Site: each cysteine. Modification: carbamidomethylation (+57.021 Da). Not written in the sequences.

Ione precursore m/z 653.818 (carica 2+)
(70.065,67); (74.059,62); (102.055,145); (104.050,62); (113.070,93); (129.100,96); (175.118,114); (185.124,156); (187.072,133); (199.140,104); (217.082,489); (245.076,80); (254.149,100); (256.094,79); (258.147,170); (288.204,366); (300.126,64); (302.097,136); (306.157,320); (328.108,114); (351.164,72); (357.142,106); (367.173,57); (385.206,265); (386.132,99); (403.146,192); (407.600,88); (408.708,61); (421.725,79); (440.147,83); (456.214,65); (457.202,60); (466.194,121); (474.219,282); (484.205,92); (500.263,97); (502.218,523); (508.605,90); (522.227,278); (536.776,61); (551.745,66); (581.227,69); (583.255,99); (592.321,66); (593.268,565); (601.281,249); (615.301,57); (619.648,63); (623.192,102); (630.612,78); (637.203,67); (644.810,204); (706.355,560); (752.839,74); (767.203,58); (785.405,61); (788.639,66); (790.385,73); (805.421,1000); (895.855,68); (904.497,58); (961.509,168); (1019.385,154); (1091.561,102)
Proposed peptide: TDEGVVLATDMR
Estimated probability: 99%
Chemical formula: C53H91N15O21S
Calculated monoisotopic mass: 1305.6235 Da
Protein: Proteasome subunit beta (psmB, I3R519)
Position in protein: 57-68
Taxon: Haloferax mediterranei
Measured neutral mass: 1305.621 Da
Order taken from the database: T1-D2, T9-D10
Explained peaks:
(70.065,67) "none"; (74.059,62) "a1"; (102.055,145) "E immonium"; (104.050,62) "none"; (113.070,93) "none"; (129.100,96) "none"; (175.118,114) "y1"; (185.124,156) "none"; (187.072,133) "int EG"; (199.140,104) "none"; (217.082,489) "b2"; (245.076,80) "int DE"; (254.149,100) "none"; (256.094,79) "none"; (258.147,170) "none"; (288.204,366) "none"; (300.126,64) "none"; (302.097,136) "int DEG"; (306.157,320) "y2"; (328.108,114) "b3-H2O"; (351.164,72) "none"; (357.142,106) "none"; (367.173,57) "none"; (385.206,265) "int EGVV"; (386.132,99) "none"; (403.146,192) "b4"; (407.600,88) "none"; (408.708,61) "none"; (421.725,79) "none"; (440.147,83) "none"; (456.214,65) "none"; (457.202,60) "none"; (466.194,121) "none"; (474.219,282) "a5"; (484.205,92) "b5-H2O"; (500.263,97) "none"; (502.218,523) "b5"; (508.605,90) "none"; (522.227,278) "y4"; (536.776,61) "y10-H2O 2+"; (551.745,66) "none"; (581.227,69) "none"; (583.255,99) "none"; (592.321,66) "none"; (593.268,565) "y5"; (601.281,249) "b6"; (615.301,57) "none"; (619.648,63) "none"; (623.192,102) "none"; (630.612,78) "none"; (637.203,67) "none"; (644.810,204) "parent-H2O 2+"; (706.355,560) "y6"; (752.839,74) "none"; (767.203,58) "none"; (785.405,61) "b8"; (788.639,66) "none"; (790.385,73) "none"; (805.421,1000) "y7"; (895.855,68) "none"; (904.497,58) "y8"; (961.509,168) "y9"; (1019.385,154) "none"; (1091.561,102) "none"

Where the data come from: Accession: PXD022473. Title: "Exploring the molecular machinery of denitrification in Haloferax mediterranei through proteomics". This one is from Haloferax mediterranei ATCC 33500. The study characterises the membrane proteome of the haloarchaeon Haloferax mediterranei grown anaerobically with nitrate (denitrifying conditions). Membranes were solubilised with Triton X-100 into micelles, which were enriched for denitrification enzymes by two anion-exchange chromatography steps, and the crude extract and eluates were analysed by LC-MS/MS. The sample: strain: R-4 (ATCC 33500); material: membrane fraction (detergent micelles); genotype: wild type; treatment: anaerobic with 50 mM nitrate (denitrifying); time: 6 days anaerobic incubation; medium: 20% salt water with 0.5% yeast extract; extract: Triton X-100 solubilised membrane proteins; method: reversed-phase peptide LC, positive ESI QTOF, Auto MS/MS. Digestion: trypsin. The method of fragmentation was CID.